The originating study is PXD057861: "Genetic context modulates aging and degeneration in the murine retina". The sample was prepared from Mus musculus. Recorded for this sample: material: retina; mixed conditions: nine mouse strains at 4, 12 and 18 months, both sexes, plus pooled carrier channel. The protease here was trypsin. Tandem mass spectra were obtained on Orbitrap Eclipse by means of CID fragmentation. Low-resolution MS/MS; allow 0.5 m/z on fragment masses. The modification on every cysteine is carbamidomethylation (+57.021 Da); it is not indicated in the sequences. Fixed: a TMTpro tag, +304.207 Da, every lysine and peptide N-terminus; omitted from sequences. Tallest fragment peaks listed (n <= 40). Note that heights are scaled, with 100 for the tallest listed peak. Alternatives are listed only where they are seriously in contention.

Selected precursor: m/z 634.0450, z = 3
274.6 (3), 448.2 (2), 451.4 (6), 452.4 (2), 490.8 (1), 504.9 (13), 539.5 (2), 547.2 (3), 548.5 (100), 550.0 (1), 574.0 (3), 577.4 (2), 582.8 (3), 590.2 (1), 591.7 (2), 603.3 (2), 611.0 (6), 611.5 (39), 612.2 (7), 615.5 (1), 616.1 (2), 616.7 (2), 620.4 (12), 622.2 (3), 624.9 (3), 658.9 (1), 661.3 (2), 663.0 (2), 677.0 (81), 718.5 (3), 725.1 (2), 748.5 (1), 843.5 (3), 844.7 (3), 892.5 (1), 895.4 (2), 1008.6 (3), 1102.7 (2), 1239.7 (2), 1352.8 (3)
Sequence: AMLQFISSGLPK, confident, 99%
Calculated mass: 1899.1149 Da
Mass error: -0.9 ppm
Share of listed intensity explained: 82%
Bond coverage: 6 of 11
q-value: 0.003
Protein match: Aconitate hydratase, mitochondrial (Aco2, Q99KI0)
Measured neutral mass: 1899.113 Da
Cleavage: one end was not made by the enzyme
Peak annotations:
451.4  y1
274.6  y2(2+)
661.3  y3
718.5  y4
620.4  b3
1008.6  b6
504.9  b6(2+)
1239.7  b9
1352.8  b10
677.0  b10(2+)
539.5  b7-H2O(2+)
582.8  b8-H2O(2+)
611.5  b9-H2O(2+)
548.5  b7(2+) or y2
452.4  y1 iso1